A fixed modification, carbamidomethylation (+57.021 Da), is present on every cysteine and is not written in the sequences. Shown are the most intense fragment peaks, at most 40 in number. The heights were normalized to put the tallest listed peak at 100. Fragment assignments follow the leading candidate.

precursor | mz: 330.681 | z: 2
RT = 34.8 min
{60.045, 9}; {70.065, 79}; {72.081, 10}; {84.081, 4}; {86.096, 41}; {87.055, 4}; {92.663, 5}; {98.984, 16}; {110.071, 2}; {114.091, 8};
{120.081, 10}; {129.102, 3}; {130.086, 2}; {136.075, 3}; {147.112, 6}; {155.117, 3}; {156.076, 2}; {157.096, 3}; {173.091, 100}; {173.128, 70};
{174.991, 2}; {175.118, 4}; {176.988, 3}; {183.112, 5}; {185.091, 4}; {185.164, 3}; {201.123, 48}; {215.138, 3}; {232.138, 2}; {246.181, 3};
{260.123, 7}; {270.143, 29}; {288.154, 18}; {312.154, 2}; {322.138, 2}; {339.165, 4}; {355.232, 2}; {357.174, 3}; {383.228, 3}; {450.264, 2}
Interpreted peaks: 173.091 [y2 +PG], 260.123 [y3 +S], 201.123 [b2 +SL], 288.154 [b3 +S], 183.112 [b2-18], 270.143 [b3-18], 383.228 [b4-18], 60.045 [a1], 173.128 [a2], 157.096 [int(SP-28)], 185.091 [int(SP)], 70.065 [imm. P], 86.096 [imm. L/I]
Matches:
#1 SLSLSPG (prob. 0.85)
PTMs: none | Calculated mass: 659.3490 Da | Share of listed intensity explained: 78% | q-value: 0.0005 | Specificity: one end was not made by the enzyme | Order taken from the database: S1-L2, P6-G7

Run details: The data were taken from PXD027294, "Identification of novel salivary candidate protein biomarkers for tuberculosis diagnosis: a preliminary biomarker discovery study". The sample was sourced from Homo sapiens. The sample: material: saliva. The protease here was trypsin. Which instrument and fragmentation? Q Exactive and HCD.